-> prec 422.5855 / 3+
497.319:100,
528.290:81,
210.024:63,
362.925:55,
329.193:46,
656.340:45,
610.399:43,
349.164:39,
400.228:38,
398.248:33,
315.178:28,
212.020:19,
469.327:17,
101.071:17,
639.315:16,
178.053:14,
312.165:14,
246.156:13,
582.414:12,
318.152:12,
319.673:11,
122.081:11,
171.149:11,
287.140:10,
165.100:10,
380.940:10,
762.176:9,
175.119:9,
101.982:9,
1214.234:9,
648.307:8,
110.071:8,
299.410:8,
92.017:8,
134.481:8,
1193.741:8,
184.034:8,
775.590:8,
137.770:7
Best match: RLQVIQGAAPGR
Estimated probability: 0.99
Other candidates: none in contention
Chemical formula: C54H96N20O15
Precursor error: -1.4 ppm
Intensity explained: 53%
Cleavages seen: 7 of 11
From protein: Phycobilisome 32.1 kDa linker polypeptide, phycocyanin-associated, rod 2 (cpcC2, P73204)
Position in protein: 224-235
Organism: Synechocystis sp.
Precursor neutral mass: 1264.735 Da
Specificity: one end was not made by the enzyme
Order not shown by the fragments: R1-Q3, G7-A8, P10-G11
Peak assignments: 497.32 = b4 | 528.29 = y6 | 329.19 = y3 | 656.34 = y7 | 610.40 = b5 | 400.23 = y4 | 398.25 = b3 | 469.33 = a4 | 101.07 = Imm-Q | 639.32 = y7-NH3 | 312.17 = y3-NH3 | 165.10 = y3(2+) | 175.12 = y1

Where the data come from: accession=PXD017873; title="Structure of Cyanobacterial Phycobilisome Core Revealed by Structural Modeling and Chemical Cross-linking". Biological source: Synechocystis sp. PCC 6803 substr. GT-S. The sample: treatment: BS3 chemical cross-linking. The peptides result from digestion with trypsin. The measurements were made on Q Exactive HF.